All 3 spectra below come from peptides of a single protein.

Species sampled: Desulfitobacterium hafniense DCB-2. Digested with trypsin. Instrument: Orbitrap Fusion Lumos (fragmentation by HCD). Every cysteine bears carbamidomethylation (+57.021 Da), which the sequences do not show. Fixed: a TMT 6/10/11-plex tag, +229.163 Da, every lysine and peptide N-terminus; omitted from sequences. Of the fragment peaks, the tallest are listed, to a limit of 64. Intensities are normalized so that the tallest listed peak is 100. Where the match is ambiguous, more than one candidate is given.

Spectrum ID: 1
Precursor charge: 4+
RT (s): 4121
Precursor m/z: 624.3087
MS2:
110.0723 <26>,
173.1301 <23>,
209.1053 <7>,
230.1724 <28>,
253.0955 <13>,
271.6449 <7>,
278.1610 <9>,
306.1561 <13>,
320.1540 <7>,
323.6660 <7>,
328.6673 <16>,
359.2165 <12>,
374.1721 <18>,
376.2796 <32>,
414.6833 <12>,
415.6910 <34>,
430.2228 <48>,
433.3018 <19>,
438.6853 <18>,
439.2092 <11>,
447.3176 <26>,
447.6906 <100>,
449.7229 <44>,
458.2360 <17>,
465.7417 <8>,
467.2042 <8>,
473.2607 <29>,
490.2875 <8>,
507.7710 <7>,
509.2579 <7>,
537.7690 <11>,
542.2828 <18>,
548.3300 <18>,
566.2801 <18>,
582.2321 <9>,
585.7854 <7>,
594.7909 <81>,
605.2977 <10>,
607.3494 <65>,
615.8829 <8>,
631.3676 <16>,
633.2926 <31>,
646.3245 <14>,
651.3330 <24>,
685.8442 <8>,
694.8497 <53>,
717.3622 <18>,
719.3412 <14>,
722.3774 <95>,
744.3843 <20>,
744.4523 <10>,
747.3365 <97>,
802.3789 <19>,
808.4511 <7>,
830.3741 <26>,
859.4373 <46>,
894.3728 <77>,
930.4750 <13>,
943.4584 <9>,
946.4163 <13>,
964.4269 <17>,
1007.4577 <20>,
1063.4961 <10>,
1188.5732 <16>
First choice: ENCNM(+15.99)IVSLGGGSAHDCAK (99%)
Peak annotations: 376.28 -> y1; 447.32 -> y2; 607.35 -> y3; 722.38 -> y4; 859.44 -> y5; 430.22 -> y5^2; 930.48 -> y6; 465.74 -> y6^2; 509.26 -> y7^2; 537.77 -> y8^2; 566.28 -> y9^2; 1188.57 -> y10; 594.79 -> y10^2; 651.33 -> y11^2; 694.85 -> y12^2; 744.38 -> y13^2; 359.22 -> b1; 473.26 -> b2; 633.29 -> b3; 747.34 -> b4; 894.37 -> b5; 1007.46 -> b6; 585.79 -> y10-18^2; 685.84 -> y12-18^2; 830.37 -> b5-64; 943.46 -> b6-64; 605.30 -> a3; 719.34 -> a4; 209.11 -> AH internal; 253.10 -> HD internal; 110.07 -> immonium H; 230.17 -> whole tag
Looks chimeric with: AQCGACSVIM(+15.99)DGK (3+, m/z 624.32): 433.30 -> y2; 548.33 -> y3; 646.32 -> b4; 717.36 -> b5; 808.45 -> y5; 964.43 -> b7; 1063.50 -> b8

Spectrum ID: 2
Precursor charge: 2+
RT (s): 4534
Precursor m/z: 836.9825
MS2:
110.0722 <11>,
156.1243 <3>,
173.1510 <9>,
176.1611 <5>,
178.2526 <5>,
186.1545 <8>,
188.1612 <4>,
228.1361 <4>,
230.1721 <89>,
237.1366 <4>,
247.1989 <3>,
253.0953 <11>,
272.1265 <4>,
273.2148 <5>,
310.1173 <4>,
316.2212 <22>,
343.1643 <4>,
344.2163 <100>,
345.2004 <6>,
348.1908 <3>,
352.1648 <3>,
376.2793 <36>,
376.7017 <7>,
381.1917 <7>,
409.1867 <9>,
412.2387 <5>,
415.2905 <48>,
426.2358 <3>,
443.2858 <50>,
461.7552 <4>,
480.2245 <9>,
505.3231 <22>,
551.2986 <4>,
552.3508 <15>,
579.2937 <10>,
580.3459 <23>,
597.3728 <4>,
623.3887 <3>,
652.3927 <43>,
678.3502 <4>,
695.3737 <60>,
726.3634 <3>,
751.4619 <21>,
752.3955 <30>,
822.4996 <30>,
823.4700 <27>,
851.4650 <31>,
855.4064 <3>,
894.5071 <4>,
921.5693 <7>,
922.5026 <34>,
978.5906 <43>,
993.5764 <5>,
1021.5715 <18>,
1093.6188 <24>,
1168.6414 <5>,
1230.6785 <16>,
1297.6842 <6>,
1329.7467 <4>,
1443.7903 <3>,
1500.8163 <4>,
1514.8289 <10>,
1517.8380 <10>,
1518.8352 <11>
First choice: NVHDGVAVFEK (99%)
Peak annotations: 376.28 -> y1; 505.32 -> y2; 652.39 -> y3; 751.46 -> y4; 822.50 -> y5; 921.57 -> y6; 978.59 -> y7; 1093.62 -> y8; 1230.68 -> y9; 1329.75 -> y10; 344.22 -> b1; 443.29 -> b2; 580.35 -> b3; 695.37 -> b4; 752.40 -> b5; 376.70 -> b5^2; 851.47 -> b6; 426.24 -> b6^2; 922.50 -> b7; 461.76 -> b7^2; 1021.57 -> b8; 1168.64 -> b9; 1297.68 -> b10; 678.35 -> b4-17; 316.22 -> a1; 415.29 -> a2; 552.35 -> a3; 823.47 -> a6; 894.51 -> a7; 993.58 -> a8; 228.14 -> GVA internal; 237.14 -> VH internal; 253.10 -> HD internal; 272.13 -> DGV internal; 310.12 -> HDG internal; 343.16 -> DGVA internal; 352.16 -> VHD internal; 409.19 -> VHDG internal; 110.07 -> immonium H; 230.17 -> whole tag

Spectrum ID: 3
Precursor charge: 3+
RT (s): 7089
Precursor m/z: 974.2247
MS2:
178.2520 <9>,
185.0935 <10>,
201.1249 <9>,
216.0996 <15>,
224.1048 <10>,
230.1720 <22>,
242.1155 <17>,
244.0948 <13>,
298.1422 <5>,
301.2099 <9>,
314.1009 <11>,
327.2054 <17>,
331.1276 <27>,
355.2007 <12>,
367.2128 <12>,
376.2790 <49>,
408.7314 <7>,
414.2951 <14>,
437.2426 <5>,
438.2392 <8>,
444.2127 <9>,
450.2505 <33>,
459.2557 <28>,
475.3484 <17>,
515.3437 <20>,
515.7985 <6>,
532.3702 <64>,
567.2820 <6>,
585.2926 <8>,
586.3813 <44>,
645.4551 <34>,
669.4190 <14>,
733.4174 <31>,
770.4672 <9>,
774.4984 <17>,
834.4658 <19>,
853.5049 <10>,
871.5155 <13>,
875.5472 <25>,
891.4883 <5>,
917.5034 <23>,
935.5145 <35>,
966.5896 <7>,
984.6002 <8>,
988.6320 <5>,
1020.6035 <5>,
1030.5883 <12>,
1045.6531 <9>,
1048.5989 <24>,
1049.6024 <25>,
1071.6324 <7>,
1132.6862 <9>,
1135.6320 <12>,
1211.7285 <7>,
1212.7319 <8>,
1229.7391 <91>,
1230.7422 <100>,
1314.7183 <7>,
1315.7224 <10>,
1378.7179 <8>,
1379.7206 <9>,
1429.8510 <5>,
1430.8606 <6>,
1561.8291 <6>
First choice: ALTAM(+15.99)TTLSQDISIPSGLTELGVK (99%)
Peak annotations: 376.28 -> y1; 475.35 -> y2; 532.37 -> y3; 645.46 -> y4; 774.50 -> y5; 875.55 -> y6; 988.63 -> y7; 1045.65 -> y8; 1132.69 -> y9; 1229.74 -> y10; 1429.85 -> y12; 301.21 -> b1; 414.30 -> b2; 515.34 -> b3; 586.38 -> b4; 733.42 -> b5; 834.47 -> b6; 935.51 -> b7; 1048.60 -> b8; 1135.63 -> b9; 1378.72 -> b11; 1211.73 -> y10-18; 669.42 -> b5-64; 770.47 -> b6-64; 871.52 -> b7-64; 917.50 -> b7-18; 984.60 -> b8-64; 1030.59 -> b8-18; 1071.63 -> b9-64; 1314.72 -> b11-64; 1020.60 -> a8; 185.09 -> PS internal; 201.12 -> LS internal; 216.10 -> SQ internal; 224.10 -> PSG-18 internal; 242.12 -> PSG internal; 244.09 -> QD internal; 331.13 -> SQD internal; 355.20 -> IPSG internal; 444.21 -> LSQD internal; 585.29 -> PSGLTE internal; 230.17 -> whole tag; 1049.60 -> b8 13C; 1212.73 -> y10-18 13C; 1230.74 -> y10 13C; 1315.72 -> b11-64 13C; 1379.72 -> b11 13C; 1430.86 -> y12 13C

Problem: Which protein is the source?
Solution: Iron-containing alcohol dehydrogenase (Dhaf_0514, B8FUT5).

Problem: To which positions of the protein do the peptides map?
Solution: NVHDGVAVFEK (80-90), ENCNMIVSLGGGSAHDCAK (91-109), ALTAMTTLSQDISIPSGLTELGVK (327-350).

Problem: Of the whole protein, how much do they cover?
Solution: The peptides cover 54 of the 387 residues, i.e. 14%.